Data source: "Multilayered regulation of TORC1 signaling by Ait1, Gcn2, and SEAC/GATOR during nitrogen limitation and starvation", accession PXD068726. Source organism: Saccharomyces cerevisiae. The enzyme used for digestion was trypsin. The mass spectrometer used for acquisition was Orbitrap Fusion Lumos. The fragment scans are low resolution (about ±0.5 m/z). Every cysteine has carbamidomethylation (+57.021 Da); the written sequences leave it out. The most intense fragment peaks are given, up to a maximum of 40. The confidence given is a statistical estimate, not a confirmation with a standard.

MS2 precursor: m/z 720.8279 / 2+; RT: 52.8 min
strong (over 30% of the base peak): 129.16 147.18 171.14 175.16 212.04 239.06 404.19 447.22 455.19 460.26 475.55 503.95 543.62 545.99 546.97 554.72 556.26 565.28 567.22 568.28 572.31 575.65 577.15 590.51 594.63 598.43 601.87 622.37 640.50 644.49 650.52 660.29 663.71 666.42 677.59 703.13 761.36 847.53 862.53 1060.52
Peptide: QAT[Phospho]PTTTAAANGEK
Reliability: highly likely, 90%
Competing matches: none in contention
Formula: C55H94N17O26P | Theoretical neutral mass: 1439.6294 Da | Precursor mass error: +8.3 ppm | Share of listed intensity explained: 19% | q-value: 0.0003 | Source protein: Translation initiation factor eIF2B subunit delta (GCD2, P12754) | Stretches of unproven order: Q1-T3, P4-T5, N11-E13
Labelled peaks: y1-H2O = 129.16 | y1 = 147.18 | y4 = 447.22 | y7 = 660.29 | y8 = 761.36 | y9 = 862.53 | y11 = 1060.52